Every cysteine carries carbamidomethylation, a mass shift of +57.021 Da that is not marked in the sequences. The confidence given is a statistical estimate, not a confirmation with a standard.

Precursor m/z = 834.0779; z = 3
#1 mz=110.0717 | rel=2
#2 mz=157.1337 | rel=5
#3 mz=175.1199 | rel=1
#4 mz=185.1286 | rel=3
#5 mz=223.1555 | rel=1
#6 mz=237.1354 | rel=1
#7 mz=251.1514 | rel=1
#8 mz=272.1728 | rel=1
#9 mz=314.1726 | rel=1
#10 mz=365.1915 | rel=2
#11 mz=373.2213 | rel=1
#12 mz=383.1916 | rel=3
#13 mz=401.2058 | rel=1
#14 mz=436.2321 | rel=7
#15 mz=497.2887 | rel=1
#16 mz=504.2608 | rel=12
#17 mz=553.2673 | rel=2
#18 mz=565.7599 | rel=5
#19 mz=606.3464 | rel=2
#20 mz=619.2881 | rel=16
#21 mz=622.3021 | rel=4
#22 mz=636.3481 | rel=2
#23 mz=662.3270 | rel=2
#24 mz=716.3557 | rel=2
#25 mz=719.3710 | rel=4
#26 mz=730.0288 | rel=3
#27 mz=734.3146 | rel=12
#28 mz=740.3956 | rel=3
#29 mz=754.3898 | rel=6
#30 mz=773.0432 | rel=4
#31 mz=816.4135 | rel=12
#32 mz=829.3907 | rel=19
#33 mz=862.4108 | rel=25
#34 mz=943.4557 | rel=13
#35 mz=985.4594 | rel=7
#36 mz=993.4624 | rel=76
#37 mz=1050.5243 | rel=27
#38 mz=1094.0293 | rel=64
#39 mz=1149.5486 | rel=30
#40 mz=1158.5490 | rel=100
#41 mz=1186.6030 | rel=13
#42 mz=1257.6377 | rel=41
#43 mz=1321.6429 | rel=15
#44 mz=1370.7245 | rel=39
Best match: AIESITLDREEIHMKDDMTPR
ID confidence: 99%
Could also be: none in contention
Modified residues: none; Elemental formula: C104H174N30O37S2; Bonds covered: 15 of 20; Order not shown by the fragments: A1-I2, I5-T6, L7-D8, R9-E11
Annotated peaks:
imm. H 110.0717
a2 157.1337
y1 175.1199
b2 185.1286
internal IH-CO 223.1555
internal IH 251.1514
y2 272.1728
b3 314.1726
y3 373.2213
b4-H2O 383.1916
b4 401.2058
y4 504.2608
y9^2 565.7599
y5 619.2881
y10^2 622.3021
y6 734.3146
b13^2 754.3898
y13^2 829.3907
y7 862.4108
y15^2 943.4557
y16-NH3^2 985.4594
y8 993.4624
y17^2 1050.5243
y18^2 1094.0293
y19-H2O^2 1149.5486
y19^2 1158.5490
b11 1257.6377
b12 1370.7245

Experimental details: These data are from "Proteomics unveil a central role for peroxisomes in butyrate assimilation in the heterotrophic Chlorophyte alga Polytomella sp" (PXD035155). Organism of origin: Polytomella sp. SAG 198.80. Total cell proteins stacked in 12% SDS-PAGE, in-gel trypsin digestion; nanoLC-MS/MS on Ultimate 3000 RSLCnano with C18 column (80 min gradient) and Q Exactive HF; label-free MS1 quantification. Recorded for this sample: strain: SAG 198.80; material: cells; medium: HAP medium with acetate (1 gC/L); time: exponential growth phase. Protease used: trypsin. Measured on Q Exactive HF.